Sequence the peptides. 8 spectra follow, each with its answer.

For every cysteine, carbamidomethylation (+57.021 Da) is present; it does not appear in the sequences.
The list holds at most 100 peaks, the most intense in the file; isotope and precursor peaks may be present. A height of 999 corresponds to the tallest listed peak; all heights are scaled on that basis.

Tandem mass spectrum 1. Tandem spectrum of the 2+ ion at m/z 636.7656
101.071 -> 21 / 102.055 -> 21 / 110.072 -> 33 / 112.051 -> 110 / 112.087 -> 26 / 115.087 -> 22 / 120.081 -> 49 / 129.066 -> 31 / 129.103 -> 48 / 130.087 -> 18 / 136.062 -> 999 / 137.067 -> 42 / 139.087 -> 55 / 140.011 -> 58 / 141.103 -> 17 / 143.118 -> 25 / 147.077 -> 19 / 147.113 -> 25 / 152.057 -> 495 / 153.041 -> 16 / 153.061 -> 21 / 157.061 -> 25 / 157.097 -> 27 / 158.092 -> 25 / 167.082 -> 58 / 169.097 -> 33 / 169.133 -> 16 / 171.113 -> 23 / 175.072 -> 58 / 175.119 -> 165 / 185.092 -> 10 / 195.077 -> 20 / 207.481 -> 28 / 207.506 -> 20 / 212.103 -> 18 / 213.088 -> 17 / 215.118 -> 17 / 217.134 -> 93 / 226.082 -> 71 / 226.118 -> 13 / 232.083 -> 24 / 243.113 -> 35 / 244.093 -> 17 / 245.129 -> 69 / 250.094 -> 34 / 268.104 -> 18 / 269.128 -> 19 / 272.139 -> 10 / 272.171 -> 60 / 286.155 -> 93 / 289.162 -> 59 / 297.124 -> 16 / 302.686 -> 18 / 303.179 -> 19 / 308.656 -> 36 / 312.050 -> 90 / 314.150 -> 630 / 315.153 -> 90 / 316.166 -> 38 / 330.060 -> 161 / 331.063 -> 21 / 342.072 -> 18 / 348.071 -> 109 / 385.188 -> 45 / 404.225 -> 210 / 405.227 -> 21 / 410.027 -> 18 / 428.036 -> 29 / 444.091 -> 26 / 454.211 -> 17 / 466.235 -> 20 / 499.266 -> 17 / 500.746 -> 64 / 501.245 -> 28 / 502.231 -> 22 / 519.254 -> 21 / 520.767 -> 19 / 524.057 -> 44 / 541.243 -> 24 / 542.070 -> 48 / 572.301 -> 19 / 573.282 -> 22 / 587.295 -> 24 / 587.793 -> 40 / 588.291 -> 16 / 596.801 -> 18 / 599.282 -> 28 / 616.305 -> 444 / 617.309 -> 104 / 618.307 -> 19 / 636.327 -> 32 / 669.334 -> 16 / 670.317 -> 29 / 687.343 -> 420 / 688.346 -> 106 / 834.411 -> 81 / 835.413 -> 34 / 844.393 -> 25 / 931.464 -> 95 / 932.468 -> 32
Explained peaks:
mz,ion
175.119,y1
303.179,y2
404.225,y3
519.254,y4
616.305,y5
308.656,y5 2+
687.343,y6
834.411,y7
931.464,y8
466.235,y8 2+
175.072,b2
342.072,b3
158.092,y1-NH3
501.245,y4-H2O
502.231,y4-NH3
599.282,y5-NH3
669.334,y6-H2O
670.317,y6-NH3
500.746,y9-H3PO4 2+
157.061,b2-H2O
244.093,b3-H3PO4
147.077,a2
316.166,int. PFA
101.071,imm(Q)
112.087,imm(R-NH3)
120.081,imm(F)
405.227,y3 isotope
617.309,y5 isotope
618.307,y5 2nd isotope
688.346,y6 isotope
835.413,y7 isotope
932.468,y8 isotope
Peptide candidates:
  SSS[Phospho]PFAPDTQR 0.98
Chemical formula: C50H78N15O22P | Explained intensity: 34%

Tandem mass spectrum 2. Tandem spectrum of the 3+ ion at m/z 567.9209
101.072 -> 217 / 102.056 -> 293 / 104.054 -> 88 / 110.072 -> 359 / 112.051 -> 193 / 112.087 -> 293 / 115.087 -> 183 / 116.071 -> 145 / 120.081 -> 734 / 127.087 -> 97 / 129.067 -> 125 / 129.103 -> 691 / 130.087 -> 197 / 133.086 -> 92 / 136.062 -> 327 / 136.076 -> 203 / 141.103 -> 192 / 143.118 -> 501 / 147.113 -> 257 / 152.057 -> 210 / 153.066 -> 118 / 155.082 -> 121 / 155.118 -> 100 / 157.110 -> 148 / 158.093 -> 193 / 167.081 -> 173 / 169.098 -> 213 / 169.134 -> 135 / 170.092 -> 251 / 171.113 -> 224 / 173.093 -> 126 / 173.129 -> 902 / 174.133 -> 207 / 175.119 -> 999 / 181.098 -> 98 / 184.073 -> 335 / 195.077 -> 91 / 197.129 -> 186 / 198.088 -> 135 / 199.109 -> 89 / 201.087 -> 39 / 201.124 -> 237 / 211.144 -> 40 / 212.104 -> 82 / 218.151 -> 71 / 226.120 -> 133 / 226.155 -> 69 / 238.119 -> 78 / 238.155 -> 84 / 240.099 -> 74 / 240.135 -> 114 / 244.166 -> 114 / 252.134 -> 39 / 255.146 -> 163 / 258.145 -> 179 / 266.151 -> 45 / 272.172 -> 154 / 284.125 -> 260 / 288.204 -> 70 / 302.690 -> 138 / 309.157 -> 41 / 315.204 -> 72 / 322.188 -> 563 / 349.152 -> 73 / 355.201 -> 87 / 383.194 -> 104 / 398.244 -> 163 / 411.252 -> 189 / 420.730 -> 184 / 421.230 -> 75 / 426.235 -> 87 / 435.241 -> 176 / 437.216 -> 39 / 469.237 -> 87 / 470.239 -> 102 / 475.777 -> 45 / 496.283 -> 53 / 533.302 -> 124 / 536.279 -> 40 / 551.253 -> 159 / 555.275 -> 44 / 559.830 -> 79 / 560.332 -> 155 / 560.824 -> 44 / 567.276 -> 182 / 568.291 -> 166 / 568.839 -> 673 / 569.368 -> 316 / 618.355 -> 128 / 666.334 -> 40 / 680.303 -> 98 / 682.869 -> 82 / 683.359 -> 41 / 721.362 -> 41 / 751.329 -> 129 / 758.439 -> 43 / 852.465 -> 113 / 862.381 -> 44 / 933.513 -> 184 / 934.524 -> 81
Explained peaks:
mz,ion
175.119,y1
322.188,y2
437.216,y3
551.253,y4
680.303,y5
751.329,y6
171.113,b2
258.145,b3
157.110,y1-H2O
158.093,y1-NH3
862.381,y7-NH3
240.135,b3-H2O
143.118,a2
101.072,imm(Q)
102.056,imm(E)
112.087,imm(R-NH3)
120.081,imm(F)
Peptide candidates:
  AVSGIS[Phospho]VEQAENDFR 0.98
Chemical formula: C68H109N20O29P | Explained intensity: 28%

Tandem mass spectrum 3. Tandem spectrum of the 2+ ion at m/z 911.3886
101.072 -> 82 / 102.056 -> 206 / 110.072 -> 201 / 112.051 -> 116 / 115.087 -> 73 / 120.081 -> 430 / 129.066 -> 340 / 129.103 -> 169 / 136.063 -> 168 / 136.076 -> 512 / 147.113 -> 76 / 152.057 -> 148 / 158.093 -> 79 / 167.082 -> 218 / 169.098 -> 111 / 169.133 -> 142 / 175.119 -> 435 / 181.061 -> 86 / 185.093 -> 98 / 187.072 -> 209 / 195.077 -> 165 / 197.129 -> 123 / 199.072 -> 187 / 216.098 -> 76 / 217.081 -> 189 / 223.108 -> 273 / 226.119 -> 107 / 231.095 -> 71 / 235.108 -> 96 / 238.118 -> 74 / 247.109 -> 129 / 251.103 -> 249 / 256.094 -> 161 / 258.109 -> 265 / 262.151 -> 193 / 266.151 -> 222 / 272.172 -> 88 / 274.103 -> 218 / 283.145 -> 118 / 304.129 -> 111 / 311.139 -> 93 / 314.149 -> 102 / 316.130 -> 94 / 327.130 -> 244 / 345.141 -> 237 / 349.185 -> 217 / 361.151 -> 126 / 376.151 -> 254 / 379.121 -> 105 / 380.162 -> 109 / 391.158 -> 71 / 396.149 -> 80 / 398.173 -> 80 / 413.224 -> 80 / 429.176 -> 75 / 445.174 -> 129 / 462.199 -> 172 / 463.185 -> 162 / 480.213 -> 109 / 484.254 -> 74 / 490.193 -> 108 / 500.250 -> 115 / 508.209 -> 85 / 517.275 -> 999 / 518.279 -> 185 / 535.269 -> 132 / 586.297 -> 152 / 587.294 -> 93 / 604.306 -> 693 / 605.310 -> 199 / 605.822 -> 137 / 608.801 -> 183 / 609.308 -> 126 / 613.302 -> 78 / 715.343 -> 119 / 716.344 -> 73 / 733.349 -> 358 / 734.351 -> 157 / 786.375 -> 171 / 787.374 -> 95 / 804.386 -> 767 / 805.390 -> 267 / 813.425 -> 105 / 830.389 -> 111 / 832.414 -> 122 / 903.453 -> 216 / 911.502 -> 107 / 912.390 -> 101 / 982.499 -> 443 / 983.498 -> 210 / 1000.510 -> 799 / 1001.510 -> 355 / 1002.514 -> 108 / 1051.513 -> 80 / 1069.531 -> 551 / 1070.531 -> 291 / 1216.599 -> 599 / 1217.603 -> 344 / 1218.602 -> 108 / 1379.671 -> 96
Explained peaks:
mz,ion
175.119,y1
262.151,y2
349.185,y3
517.275,y5
604.306,y6
733.349,y7
804.386,y8
903.453,y9
1000.510,y10
129.066,b2
258.109,b3
345.141,b4
508.209,b5
158.093,y1-NH3
500.250,y5-NH3
586.297,y6-H2O
715.343,y7-H2O
786.375,y8-H2O
982.499,y10-H2O
1069.531,y11-H3PO4
535.269,y11-H3PO4 2+
1216.599,y12-H3PO4
608.801,y12-H3PO4 2+
1379.671,y13-H3PO4
327.130,b4-H2O
490.193,b5-H2O
101.072,a2
480.213,a5
167.082,int. SP-H2O
169.098,int. PA
169.133,int. PV-CO
185.093,int. SP
187.072,int. GE
197.129,int. PV
199.072,int. ES-H2O
217.081,int. ES
223.108,int. SY-CO
251.103,int. SY
256.094,int. GES-H2O
274.103,int. GES
283.145,int. YF-CO
311.139,int. YF
380.162,int. SYF-H2O
398.173,int. SYF
102.056,imm(E)
120.081,imm(F)
136.076,imm(Y)
518.279,y5 isotope
605.310,y6 isotope
609.308,y12-H3PO4 2+ isotope
716.344,y7-H2O isotope
734.351,y7 isotope
787.374,y8-H2O isotope
805.390,y8 isotope
983.498,y10-H2O isotope
1001.510,y10 isotope
1002.514,y10 2nd isotope
1070.531,y11-H3PO4 isotope
1217.603,y12-H3PO4 isotope
1218.602,y12-H3PO4 2nd isotope
Peptide candidates:
  AGESYFS[Phospho]PVAESPASSR 0.99
Chemical formula: C75H113N20O31P | Explained intensity: 76%

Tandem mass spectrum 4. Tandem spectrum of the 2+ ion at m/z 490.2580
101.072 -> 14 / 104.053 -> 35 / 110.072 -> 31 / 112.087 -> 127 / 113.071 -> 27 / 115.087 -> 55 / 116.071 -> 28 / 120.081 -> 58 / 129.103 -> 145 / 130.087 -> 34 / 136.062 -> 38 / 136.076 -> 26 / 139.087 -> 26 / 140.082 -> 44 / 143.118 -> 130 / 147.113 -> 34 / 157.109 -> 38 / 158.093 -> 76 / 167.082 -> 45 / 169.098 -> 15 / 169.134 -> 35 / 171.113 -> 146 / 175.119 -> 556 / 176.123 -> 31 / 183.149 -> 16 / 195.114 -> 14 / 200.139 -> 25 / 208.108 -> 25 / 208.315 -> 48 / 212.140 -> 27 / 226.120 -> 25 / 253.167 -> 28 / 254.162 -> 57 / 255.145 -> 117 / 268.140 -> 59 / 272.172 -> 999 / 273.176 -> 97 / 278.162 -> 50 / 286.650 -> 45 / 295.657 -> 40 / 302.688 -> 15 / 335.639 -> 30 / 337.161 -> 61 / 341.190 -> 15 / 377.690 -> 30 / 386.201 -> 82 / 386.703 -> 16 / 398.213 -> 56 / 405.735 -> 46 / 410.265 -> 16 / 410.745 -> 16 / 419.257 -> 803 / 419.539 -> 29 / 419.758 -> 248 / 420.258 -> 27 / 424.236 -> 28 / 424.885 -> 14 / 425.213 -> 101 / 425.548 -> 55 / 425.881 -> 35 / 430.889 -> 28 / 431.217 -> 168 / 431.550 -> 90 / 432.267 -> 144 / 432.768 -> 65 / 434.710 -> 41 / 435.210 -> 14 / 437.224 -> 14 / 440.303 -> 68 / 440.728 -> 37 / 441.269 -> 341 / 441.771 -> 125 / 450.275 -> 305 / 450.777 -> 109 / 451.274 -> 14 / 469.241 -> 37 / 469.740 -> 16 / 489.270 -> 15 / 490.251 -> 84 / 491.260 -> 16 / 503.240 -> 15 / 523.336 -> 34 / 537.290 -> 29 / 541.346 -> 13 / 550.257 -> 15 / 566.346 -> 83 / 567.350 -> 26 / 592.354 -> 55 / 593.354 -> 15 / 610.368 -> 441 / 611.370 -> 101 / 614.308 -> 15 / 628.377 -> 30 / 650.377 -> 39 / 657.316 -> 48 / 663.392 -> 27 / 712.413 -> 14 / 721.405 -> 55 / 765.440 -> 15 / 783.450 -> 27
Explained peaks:
mz,ion
175.119,y1
272.172,y2
440.728,y7 2+
171.113,b2
440.303,b4
541.346,b5
157.109,y1-H2O
158.093,y1-NH3
254.162,y2-H2O
255.145,y2-NH3
341.190,y3-H3PO4
212.140,b4-NH3 2+
523.336,b5-H2O
610.368,b6-H3PO4
143.118,a2
441.269,precursor-H3PO4 2+
112.087,imm(R-NH3)
176.123,y1 isotope
273.176,y2 isotope
441.771,precursor-H3PO4 2+ isotope
611.370,b6-H3PO4 isotope
Peptide candidates:
  VALRTS[Phospho]PR 0.99
Chemical formula: C38H71N14O14P | Explained intensity: 45%

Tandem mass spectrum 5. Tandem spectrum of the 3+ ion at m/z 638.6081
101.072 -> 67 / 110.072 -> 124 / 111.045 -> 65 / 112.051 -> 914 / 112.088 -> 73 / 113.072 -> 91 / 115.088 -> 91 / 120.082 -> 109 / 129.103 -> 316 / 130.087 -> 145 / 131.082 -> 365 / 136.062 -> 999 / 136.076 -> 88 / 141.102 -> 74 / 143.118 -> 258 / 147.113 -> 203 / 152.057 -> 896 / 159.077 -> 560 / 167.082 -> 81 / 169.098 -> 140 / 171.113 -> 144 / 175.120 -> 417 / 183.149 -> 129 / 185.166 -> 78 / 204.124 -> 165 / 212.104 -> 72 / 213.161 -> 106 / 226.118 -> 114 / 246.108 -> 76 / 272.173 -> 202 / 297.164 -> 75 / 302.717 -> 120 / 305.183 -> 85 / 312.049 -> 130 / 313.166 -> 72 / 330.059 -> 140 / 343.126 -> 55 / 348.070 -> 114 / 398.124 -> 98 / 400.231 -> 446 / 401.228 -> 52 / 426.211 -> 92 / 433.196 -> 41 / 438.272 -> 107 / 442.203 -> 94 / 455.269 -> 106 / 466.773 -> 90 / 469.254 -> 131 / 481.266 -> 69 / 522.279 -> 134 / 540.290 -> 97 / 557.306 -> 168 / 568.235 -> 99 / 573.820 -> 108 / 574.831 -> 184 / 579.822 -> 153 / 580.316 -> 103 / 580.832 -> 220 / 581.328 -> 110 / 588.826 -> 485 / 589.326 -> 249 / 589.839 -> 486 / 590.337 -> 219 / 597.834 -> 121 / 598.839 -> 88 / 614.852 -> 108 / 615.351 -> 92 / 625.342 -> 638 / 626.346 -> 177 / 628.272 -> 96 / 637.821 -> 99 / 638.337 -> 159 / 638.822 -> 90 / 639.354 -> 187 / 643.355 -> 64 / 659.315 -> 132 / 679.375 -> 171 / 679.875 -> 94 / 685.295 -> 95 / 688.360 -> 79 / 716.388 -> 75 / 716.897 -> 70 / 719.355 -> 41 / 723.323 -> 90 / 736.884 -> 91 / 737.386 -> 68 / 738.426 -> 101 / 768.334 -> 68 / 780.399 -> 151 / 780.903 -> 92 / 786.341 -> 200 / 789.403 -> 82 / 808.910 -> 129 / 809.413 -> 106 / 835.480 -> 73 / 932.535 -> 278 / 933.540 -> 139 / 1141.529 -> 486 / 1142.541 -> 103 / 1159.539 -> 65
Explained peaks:
mz,ion
175.120,y1
400.231,y3
723.323,y6
159.077,b2
246.108,b3
469.254,y4-H3PO4
625.342,y6-H3PO4
738.426,y7-H3PO4
835.480,y8-H3PO4
932.535,y9-H3PO4
466.773,y9-H3PO4 2+
768.334,y13-H2O 2+
343.126,b4-H2O
685.295,b7-H2O
786.341,b8-H3PO4
442.203,b9-H3PO4 2+
131.082,a2
101.072,imm(Q)
112.088,imm(R-NH3)
626.346,y6-H3PO4 isotope
933.540,y9-H3PO4 isotope
Peptide candidates:
  TGSDEGRT[Phospho]PPIGVS[Phospho]PQR 0.95
Chemical formula: C72H122N24O33P2 | Explained intensity: 25%

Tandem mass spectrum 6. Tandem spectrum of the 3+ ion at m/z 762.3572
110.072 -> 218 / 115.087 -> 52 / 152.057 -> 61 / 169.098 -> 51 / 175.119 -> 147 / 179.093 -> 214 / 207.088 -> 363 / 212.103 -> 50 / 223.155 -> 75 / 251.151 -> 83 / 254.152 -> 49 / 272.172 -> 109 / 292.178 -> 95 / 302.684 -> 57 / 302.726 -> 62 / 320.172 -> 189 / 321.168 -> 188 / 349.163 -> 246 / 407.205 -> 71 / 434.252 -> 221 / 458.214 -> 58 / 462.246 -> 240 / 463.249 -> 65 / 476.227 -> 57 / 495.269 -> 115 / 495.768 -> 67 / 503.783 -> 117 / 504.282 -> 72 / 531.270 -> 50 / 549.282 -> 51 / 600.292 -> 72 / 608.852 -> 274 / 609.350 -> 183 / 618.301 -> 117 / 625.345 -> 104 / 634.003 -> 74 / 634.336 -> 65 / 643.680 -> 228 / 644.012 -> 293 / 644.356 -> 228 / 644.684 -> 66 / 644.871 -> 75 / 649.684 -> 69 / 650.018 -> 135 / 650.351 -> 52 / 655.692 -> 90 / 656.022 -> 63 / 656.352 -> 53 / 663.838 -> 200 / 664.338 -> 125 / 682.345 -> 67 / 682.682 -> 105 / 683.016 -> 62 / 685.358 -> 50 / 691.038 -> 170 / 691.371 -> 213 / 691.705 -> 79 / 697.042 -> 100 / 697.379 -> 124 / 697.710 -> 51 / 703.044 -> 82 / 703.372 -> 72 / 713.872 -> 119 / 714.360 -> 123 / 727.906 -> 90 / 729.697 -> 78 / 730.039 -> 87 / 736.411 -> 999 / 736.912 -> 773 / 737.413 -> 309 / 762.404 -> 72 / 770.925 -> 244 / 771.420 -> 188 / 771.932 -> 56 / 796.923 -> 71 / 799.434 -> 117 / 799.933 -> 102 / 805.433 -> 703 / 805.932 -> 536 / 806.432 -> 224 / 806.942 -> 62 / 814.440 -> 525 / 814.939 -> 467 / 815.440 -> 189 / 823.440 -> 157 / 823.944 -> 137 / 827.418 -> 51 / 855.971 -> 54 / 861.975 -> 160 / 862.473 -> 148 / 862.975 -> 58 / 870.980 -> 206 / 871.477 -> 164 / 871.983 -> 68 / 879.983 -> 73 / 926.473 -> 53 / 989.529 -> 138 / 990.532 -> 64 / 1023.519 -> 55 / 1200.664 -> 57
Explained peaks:
mz,ion
175.119,y1
272.172,y2
625.345,y5
503.783,y8 2+
608.852,y10 2+
736.411,y13 2+
989.529,y8-NH3
495.269,y8-NH3 2+
727.906,y13-NH3 2+
770.925,y14-H3PO4 2+
814.440,y15-H3PO4 2+
870.980,y16-H3PO4 2+
212.103,b3-H3PO4
349.163,b4-H3PO4
462.246,b5-H3PO4
549.282,b6-H3PO4
115.087,a2
729.697,precursor-H3PO4 3+
169.098,int. AP
223.155,int. HL-CO
251.151,int. HL
110.072,imm(H)
463.249,b5-H3PO4 isotope
495.768,y8-NH3 2+ isotope
504.282,y8 2+ isotope
609.350,y10 2+ isotope
736.912,y13 2+ isotope
737.413,y13 2+ 2nd isotope
771.420,y14-H3PO4 2+ isotope
814.939,y15-H3PO4 2+ isotope
815.440,y15-H3PO4 2+ 2nd isotope
871.477,y16-H3PO4 2+ isotope
871.983,y16-H3PO4 2+ 2nd isotope
990.532,y8-NH3 isotope
Peptide candidates:
  AAS[Phospho]HLSS[Phospho]PSAPLPQRPQQPR 0.95
Chemical formula: C91H151N31O34P2 | Explained intensity: 45%

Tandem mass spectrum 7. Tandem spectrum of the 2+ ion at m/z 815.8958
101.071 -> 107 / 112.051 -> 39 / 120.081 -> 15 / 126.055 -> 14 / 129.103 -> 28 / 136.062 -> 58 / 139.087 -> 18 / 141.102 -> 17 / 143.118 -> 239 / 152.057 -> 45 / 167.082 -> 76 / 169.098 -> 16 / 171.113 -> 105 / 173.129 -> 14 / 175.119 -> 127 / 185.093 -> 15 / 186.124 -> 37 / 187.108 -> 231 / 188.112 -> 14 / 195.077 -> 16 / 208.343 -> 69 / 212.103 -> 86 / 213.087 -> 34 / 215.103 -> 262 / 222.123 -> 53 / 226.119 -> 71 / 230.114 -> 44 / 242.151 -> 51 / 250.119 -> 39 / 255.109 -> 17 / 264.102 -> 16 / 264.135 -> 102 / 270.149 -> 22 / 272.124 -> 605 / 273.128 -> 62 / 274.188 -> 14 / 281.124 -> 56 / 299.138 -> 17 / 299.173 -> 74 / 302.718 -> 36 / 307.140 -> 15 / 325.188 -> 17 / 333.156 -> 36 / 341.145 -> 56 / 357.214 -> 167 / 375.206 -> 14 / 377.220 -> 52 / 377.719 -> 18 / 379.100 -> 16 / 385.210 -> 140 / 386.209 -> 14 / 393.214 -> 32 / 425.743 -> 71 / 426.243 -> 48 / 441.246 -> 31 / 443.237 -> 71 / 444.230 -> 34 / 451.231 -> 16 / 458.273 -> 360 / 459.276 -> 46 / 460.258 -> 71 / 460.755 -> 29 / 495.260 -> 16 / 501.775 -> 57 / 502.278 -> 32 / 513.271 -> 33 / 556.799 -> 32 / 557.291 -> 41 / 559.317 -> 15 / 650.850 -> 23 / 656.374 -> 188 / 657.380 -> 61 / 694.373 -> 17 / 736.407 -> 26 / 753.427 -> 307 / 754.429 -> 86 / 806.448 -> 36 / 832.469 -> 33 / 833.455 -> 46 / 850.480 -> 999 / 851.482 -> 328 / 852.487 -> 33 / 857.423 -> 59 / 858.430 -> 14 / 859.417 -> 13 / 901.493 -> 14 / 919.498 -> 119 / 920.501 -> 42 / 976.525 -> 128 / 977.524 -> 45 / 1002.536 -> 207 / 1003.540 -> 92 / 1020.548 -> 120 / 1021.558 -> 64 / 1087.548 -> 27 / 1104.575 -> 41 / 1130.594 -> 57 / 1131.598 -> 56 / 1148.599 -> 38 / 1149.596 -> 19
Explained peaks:
mz,ion
175.119,y1
274.188,y2
458.273,y4
559.317,y5
656.374,y6
753.427,y7
377.220,y7 2+
850.480,y8
425.743,y8 2+
215.103,b2
272.124,b3
385.210,b4
513.271,b5
441.246,y4-NH3
736.407,y7-NH3
832.469,y8-H2O
833.455,y8-NH3
919.498,y9-H3PO4
460.258,y9-H3PO4 2+
1020.548,y10-H3PO4
1148.599,y11-H3PO4
495.260,b5-H2O
187.108,a2
357.214,a4
143.118,int. GI-CO
167.082,int. PS-H2O
171.113,int. GI
185.093,int. PS
212.103,int. QT-H2O
230.114,int. QT
242.151,int. IQ
299.173,int. GIQ
393.214,int. PPPT
101.071,imm(Q)
188.112,a2 isotope
273.128,b3 isotope
377.719,y7 2+ isotope
426.243,y8 2+ isotope
459.276,y4 isotope
460.755,y9-H3PO4 2+ isotope
657.380,y6 isotope
754.429,y7 isotope
851.482,y8 isotope
852.487,y8 2nd isotope
920.501,y9-H3PO4 isotope
1021.558,y10-H3PO4 isotope
1149.596,y11-H3PO4 isotope
Peptide candidates:
  DVGIQTS[Phospho]PPPTPSVR 0.95
Chemical formula: C67H112N19O26P | Explained intensity: 73%

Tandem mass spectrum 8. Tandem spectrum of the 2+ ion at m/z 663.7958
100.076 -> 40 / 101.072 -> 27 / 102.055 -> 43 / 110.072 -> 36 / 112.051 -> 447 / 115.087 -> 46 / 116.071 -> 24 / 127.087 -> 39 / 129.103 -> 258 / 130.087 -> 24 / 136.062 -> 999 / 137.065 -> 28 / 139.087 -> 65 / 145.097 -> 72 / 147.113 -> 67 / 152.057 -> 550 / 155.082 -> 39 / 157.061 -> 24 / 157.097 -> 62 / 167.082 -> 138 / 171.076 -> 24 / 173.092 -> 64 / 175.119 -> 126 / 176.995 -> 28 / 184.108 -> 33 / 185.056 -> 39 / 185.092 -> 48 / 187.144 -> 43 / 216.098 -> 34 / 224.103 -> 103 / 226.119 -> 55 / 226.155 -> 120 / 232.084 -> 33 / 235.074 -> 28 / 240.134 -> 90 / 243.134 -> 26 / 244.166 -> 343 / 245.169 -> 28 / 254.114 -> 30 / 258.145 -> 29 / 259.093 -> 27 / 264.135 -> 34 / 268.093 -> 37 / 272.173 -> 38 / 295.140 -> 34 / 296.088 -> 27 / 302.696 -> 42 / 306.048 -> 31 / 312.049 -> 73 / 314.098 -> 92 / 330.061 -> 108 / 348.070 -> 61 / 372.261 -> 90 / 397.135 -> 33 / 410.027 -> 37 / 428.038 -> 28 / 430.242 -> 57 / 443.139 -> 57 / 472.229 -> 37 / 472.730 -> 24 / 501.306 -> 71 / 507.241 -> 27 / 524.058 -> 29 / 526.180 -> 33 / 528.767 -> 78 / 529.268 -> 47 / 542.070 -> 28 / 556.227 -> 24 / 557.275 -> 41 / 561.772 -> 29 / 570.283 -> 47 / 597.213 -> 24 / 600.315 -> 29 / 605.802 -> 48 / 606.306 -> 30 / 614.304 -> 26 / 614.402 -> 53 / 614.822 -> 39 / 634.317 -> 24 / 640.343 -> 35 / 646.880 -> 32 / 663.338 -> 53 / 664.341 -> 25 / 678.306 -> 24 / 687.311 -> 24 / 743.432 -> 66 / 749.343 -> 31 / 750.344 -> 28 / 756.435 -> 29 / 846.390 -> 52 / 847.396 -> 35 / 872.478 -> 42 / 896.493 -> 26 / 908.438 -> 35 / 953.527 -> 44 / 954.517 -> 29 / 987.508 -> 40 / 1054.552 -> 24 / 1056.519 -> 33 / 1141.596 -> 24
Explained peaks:
mz,ion
147.113,y1
244.166,y2
372.261,y3
501.306,y4
743.432,y6
872.478,y7
987.508,y8
173.092,b2
129.103,y1-H2O
130.087,y1-NH3
226.155,y2-H2O
1056.519,y9-H3PO4
528.767,y9-H3PO4 2+
155.082,b2-H2O
145.097,a2
102.055,imm(E)
245.169,y2 isotope
529.268,y9-H3PO4 2+ isotope
Peptide candidates:
  ATS[Phospho]DEEIEKPK 0.98
Chemical formula: C52H88N13O25P | Explained intensity: 23%

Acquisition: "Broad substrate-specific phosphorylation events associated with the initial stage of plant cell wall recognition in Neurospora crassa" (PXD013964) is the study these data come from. This sample is of Neurospora crassa origin. Proteins were cut into peptides with trypsin. Source instrument: Q Exactive.